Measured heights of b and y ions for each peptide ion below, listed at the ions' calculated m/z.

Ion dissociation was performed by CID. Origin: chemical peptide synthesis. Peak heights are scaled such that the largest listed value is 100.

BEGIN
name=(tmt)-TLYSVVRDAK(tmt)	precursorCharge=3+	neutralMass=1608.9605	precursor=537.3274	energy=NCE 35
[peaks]
224.1601 ... 1 [y2++]
331.2179 ... 13 [b1]
359.7241 ... 5 [y4++]
376.2757 ... 39 [y1]
409.2583 ... 4 [y5++]
444.3019 ... 18 [b2]
447.3128 ... 100 [y2]
458.7925 ... 9 [y6++]
502.3085 ... 17 [y7++]
524.8213 ... 36 [b7++]
562.3398 ... 79 [y3]
582.3347 ... 98 [b8++]
583.8402 ... 32 [y8++]
607.3653 ... 22 [b3]
617.8533 ... 14 [b9++]
640.3822 ... 61 [y9++]
694.3973 ... 44 [b4]
718.4409 ... 48 [y4]
793.4657 ... 55 [b5]
817.5093 ... 1 [y5]
892.5341 ... 18 [b6]
916.5778 ... 1 [y6]
1003.6097 ... 1 [y7]
1163.6622 ... 2 [b8]
1234.6993 ... 1 [b9]
1279.7572 ... 1 [y9]
END

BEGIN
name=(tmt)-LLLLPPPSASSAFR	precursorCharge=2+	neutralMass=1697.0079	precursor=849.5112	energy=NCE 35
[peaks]
343.2543 ... 8 [b1]
456.3383 ... 15 [b2]
569.4224 ... 40 [b3]
682.5065 ... 62 [b4]
779.5592 ... 2 [b5]
822.4105 ... 1 [y8]
919.4632 ... 5 [y9]
1016.5160 ... 100 [y10]
1129.6000 ... 15 [y11]
1242.6841 ... 7 [y12]
1355.7682 ... 5 [y13]
END

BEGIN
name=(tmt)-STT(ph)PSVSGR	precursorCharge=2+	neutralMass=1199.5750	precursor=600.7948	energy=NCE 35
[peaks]
175.1190 ... 29 [y1]
232.1404 ... 15 [y2]
253.1401 ... 2 [y5++]
301.6665 ... 28 [y6++]
317.2022 ... 21 [b1]
319.1725 ... 100 [y3]
392.1735 ... 11 [y7++]
418.2408 ... 67 [y4]
442.6973 ... 31 [y8++]
505.2729 ... 62 [y5]
696.3167 ... 4 [b4]
783.3397 ... 19 [y7]
882.4171 ... 13 [b6]
884.3873 ... 20 [y8]
969.4492 ... 4 [b7]
1026.4706 ... 2 [b8]
END

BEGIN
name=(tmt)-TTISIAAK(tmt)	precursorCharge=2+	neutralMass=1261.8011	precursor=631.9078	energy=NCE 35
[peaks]
331.2179 ... 19 [b1]
376.2757 ... 41 [y1]
432.2656 ... 39 [b2]
447.3128 ... 49 [y2]
518.3500 ... 82 [y3]
545.3496 ... 56 [b3]
718.4661 ... 100 [y5]
745.4657 ... 28 [b5]
816.5028 ... 44 [b6]
831.5501 ... 32 [y6]
887.5400 ... 22 [b7]
932.5978 ... 35 [y7]
END

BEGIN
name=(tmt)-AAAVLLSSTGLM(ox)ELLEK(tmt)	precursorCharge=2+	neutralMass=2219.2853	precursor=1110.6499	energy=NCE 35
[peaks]
372.2444 ... 12 [b2]
376.2757 ... 29 [y1]
443.2816 ... 41 [b3]
505.3183 ... 35 [y2]
542.3500 ... 82 [b4]
618.4024 ... 29 [y3]
655.4340 ... 100 [b5]
731.4865 ... 29 [y4]
768.5181 ... 94 [b6]
855.5501 ... 59 [b7]
860.5291 ... 18 [y5]
925.0313 ... 18 [y15++]
942.5822 ... 12 [b8]
1007.5645 ... 18 [y6]
1043.6299 ... 12 [b9]
1120.6486 ... 6 [y7]
1177.6699 ... 47 [y8]
1213.7354 ... 24 [b11]
1278.7177 ... 24 [y9]
1360.7708 ... 6 [b12]
1365.7496 ... 24 [y10]
1452.7817 ... 53 [y11]
1489.8134 ... 6 [b13]
1565.8657 ... 29 [y12]
1602.8975 ... 12 [b14]
1678.9498 ... 24 [y13]
1715.9814 ... 18 [b15]
1845.0240 ... 6 [b16]
END

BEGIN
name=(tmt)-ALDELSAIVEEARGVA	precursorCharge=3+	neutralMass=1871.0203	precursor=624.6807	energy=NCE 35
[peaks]
402.2459 ... 3 [y4]
473.2831 ... 3 [y5]
602.3256 ... 6 [y6]
731.3682 ... 5 [y7]
813.9487 ... 84 [b13++]
830.4366 ... 3 [y8]
842.4594 ... 100 [b14++]
891.9936 ... 8 [b15++]
929.5141 ... 3 [b7]
END

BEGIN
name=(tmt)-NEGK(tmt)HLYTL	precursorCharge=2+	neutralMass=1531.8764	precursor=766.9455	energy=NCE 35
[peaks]
344.2131 ... 10 [b1]
396.2129 ... 2 [y3]
444.2712 ... 7 [b4++]
473.2557 ... 23 [b2]
512.8007 ... 100 [b5++]
530.2772 ... 3 [b3]
569.3427 ... 67 [b6++]
646.3559 ... 6 [y5]
650.8743 ... 77 [b7++]
701.3982 ... 45 [b8++]
887.5351 ... 14 [b4]
1003.6138 ... 2 [y6]
1024.5940 ... 4 [b5]
1060.6353 ... 22 [y7]
1137.6781 ... 2 [b6]
1189.6779 ... 5 [y8]
END

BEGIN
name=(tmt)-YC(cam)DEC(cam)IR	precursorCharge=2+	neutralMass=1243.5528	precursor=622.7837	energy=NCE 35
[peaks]
288.2030 ... 1 [y2]
393.2336 ... 6 [b1]
448.2337 ... 19 [y3]
553.2642 ... 5 [b2]
577.2762 ... 97 [y4]
668.2911 ... 100 [b3]
692.3032 ... 2 [y5]
797.3337 ... 17 [b4]
852.3339 ... 6 [y6]
957.3644 ... 9 [b5]
1070.4485 ... 7 [b6]
END

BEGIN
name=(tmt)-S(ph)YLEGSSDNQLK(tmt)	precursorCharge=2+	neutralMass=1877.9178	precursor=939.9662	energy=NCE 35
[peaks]
376.2757 ... 46 [y1]
397.1686 ... 12 [b1]
489.3598 ... 12 [y2]
560.2319 ... 3 [b2]
617.4184 ... 6 [y3]
660.3538 ... 1 [y10++]
673.3160 ... 19 [b3]
731.4613 ... 100 [y4]
802.3586 ... 46 [b4]
846.4882 ... 25 [y5]
859.3800 ... 10 [b5]
933.5203 ... 2 [y6]
1020.5523 ... 11 [y7]
1033.4441 ... 2 [b7]
1077.5737 ... 71 [y8]
1148.4711 ... 39 [b8]
1206.6163 ... 25 [y9]
1262.5139 ... 5 [b9]
1319.7004 ... 15 [y10]
1390.5725 ... 5 [b10]
1482.7638 ... 20 [y11]
1503.6566 ... 11 [b11]
END

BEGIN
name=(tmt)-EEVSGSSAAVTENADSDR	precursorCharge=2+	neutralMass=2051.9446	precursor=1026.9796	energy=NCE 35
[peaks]
359.2128 ... 39 [b1]
377.1779 ... 68 [y3]
488.2554 ... 80 [b2]
492.2049 ... 6 [y4]
503.7254 ... 9 [y9++]
563.2420 ... 6 [y5]
587.3238 ... 39 [b3]
661.7946 ... 2 [y13++]
674.3558 ... 32 [b4]
677.2849 ... 39 [y6]
690.3053 ... 10 [y14++]
731.3773 ... 14 [b5]
733.8214 ... 3 [y15++]
783.3555 ... 12 [y16++]
806.3275 ... 20 [y7]
818.4093 ... 29 [b6]
847.8768 ... 10 [y17++]
905.4413 ... 26 [b7]
907.3752 ... 100 [y8]
976.4785 ... 64 [b8]
1006.4436 ... 43 [y9]
1047.5156 ... 61 [b9]
1077.4807 ... 31 [y10]
1146.5840 ... 72 [b10]
1148.5178 ... 37 [y11]
1235.5498 ... 34 [y12]
1247.6317 ... 20 [b11]
1322.5819 ... 36 [y13]
1376.6743 ... 38 [b12]
1379.6034 ... 41 [y14]
1466.6354 ... 79 [y15]
1490.7172 ... 8 [b13]
1561.7543 ... 10 [b14]
1565.7037 ... 38 [y16]
1676.7812 ... 88 [b15]
1694.7463 ... 22 [y17]
1763.8132 ... 6 [b16]
1878.8402 ... 43 [b17]
END

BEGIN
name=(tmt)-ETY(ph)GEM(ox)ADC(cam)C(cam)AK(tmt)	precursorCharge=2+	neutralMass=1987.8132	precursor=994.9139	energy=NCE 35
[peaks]
359.2128 ... 16 [b1]
376.2757 ... 12 [y1]
447.3128 ... 7 [y2]
460.2605 ... 5 [b2]
607.3435 ... 10 [y3]
703.2902 ... 6 [b3]
760.3116 ... 6 [b4]
765.2873 ... 4 [y10++]
767.3741 ... 100 [y4]
815.8112 ... 4 [y11++]
882.4011 ... 19 [y5]
889.3542 ... 21 [b5]
953.4382 ... 87 [y6]
1036.3896 ... 13 [b6]
1100.4736 ... 6 [y7]
1107.4268 ... 7 [b7]
1222.4536 ... 47 [b8]
1286.5377 ... 5 [y9]
1382.4843 ... 2 [b9]
1529.5673 ... 4 [y10]
1542.5149 ... 2 [b10]
1613.5521 ... 4 [b11]
1630.6150 ... 7 [y11]
END

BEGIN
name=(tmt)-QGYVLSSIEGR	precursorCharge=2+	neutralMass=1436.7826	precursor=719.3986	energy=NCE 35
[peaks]
232.1404 ... 31 [y2]
358.2288 ... 29 [b1]
361.1830 ... 4 [y3]
415.2502 ... 19 [b2]
430.7455 ... 7 [y8++]
474.2671 ... 15 [y4]
561.2991 ... 12 [y5]
578.3136 ... 42 [b3]
648.3311 ... 30 [y6]
677.3820 ... 65 [b4]
761.4152 ... 37 [y7]
790.4661 ... 52 [b5]
860.4836 ... 38 [y8]
877.4981 ... 29 [b6]
964.5301 ... 30 [b7]
1023.5469 ... 20 [y9]
1077.6141 ... 22 [b8]
1080.5684 ... 100 [y10]
1206.6567 ... 98 [b9]
1263.6782 ... 19 [b10]
END

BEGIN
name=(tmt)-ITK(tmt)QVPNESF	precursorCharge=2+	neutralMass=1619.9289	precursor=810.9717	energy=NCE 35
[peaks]
343.2543 ... 7 [b1]
444.3019 ... 3 [b2]
496.2038 ... 1 [y4]
514.8470 ... 51 [b5++]
563.3734 ... 4 [b6++]
593.2566 ... 41 [y5]
620.3949 ... 27 [b7++]
684.9162 ... 92 [b8++]
692.3250 ... 6 [y6]
728.4322 ... 61 [b9++]
801.5599 ... 16 [b3]
929.6184 ... 32 [b4]
1028.6869 ... 100 [b5]
1177.6415 ... 4 [y8]
1239.7825 ... 1 [b7]
1278.6891 ... 13 [y9]
END

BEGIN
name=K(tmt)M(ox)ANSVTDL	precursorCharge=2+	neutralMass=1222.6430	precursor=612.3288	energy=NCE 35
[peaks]
247.1288 ... 4 [y2]
345.6939 ... 1 [b4++]
348.1765 ... 23 [y3]
389.2100 ... 4 [b5++]
438.7442 ... 17 [b6++]
447.2449 ... 4 [y4]
489.2680 ... 29 [b7++]
505.3006 ... 9 [b2]
534.2770 ... 7 [y5]
546.7815 ... 100 [b8++]
576.3377 ... 8 [b3]
648.3199 ... 2 [y6]
690.3806 ... 12 [b4]
719.3570 ... 4 [y7]
777.4127 ... 9 [b5]
876.4811 ... 57 [b6]
977.5287 ... 4 [b7]
END